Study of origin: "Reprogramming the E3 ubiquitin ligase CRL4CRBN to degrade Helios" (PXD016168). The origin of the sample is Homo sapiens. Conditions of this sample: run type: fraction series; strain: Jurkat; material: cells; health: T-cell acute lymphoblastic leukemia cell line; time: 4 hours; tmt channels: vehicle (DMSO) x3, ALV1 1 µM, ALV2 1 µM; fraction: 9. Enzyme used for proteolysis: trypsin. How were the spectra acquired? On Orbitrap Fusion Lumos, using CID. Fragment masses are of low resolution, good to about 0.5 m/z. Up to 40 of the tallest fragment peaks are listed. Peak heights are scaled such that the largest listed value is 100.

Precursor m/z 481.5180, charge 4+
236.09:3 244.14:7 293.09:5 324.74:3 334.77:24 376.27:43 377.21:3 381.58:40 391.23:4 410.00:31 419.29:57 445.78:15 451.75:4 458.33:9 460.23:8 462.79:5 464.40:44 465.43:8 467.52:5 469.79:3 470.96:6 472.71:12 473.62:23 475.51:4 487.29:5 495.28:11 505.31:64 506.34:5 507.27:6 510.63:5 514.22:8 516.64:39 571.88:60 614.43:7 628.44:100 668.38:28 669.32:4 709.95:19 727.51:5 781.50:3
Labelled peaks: 376.27 [y(1) +K[TMT6plex]]; 505.31 [y(2) +E]; 668.38 [y(3) +Y]; 334.77 [y(3)²⁺]; 781.50 [y(4) +I]; 391.23 [y(4)²⁺]; 495.28 [b(2) +[TMT6plex]-QH]; 514.22 [b(7)²⁺]; 571.88 [b(8)²⁺ +D]; 381.58 [b(8)³⁺]; 628.44 [b(9)²⁺ +I]; 419.29 [b(9)³⁺]; 709.95 [b(10)²⁺ +Y]; 473.62 [b(10)³⁺]; 487.29 [y(2)-H2O]; 377.21 [y(1)+i]; 506.34 [y(2)+i]; 669.32 [y(3)+i]
Candidate: [TMT6plex]-QHPQAHVDIYEK[TMT6plex]
Reliability: 99%
Not ruled out: none in contention
Elemental formula: C81[13C]8H137N21[15N]2O24
Calculated monoisotopic mass: 1922.0416 Da
Matched intensity: 68%
Bonds covered: 6 of 11
Stretches of unproven order: Q1-H2, P3-V7